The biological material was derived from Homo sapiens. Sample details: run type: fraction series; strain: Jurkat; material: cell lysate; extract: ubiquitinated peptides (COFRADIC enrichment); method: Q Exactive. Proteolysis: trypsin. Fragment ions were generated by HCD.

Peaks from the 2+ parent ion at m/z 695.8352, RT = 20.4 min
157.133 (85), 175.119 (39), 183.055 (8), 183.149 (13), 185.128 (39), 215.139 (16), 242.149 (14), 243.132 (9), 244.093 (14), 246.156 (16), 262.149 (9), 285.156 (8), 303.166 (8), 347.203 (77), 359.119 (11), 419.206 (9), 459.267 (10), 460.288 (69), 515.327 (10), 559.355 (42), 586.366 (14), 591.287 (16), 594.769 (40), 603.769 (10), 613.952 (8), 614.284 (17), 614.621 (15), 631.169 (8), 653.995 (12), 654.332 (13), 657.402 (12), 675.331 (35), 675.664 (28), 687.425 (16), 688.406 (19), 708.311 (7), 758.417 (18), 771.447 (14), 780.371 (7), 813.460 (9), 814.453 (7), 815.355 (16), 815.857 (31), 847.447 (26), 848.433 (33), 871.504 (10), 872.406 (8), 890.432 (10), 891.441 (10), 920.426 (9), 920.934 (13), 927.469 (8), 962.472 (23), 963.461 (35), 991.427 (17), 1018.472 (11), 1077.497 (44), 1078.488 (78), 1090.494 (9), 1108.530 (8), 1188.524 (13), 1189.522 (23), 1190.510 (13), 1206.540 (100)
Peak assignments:
175.119 → y1 +R
246.156 → y2 +A
347.203 → y3 +T
460.288 → y4 +I
559.355 → y5 +V
847.447 → y7 +C(cam)Q
962.472 → y8 +D
1077.497 → y9 +D
1206.540 → y10 +Q(deam)
603.769 → y10++
185.128 → b2 +AI
1188.524 → y10-H2O
1189.522 → y10-NH3
594.769 → y10-H2O++
157.133 → a2
215.139 → int IT
243.132 → int IQ(deam)
ID: AIQ(deam)DDC(cam)QVITAR
Assignment confidence: 0.60
Alternative assignments: AIQDDC(cam)Q(deam)VITAR 0.40
Protein's organism: Homo sapiens; Observed mass: 1389.656 Da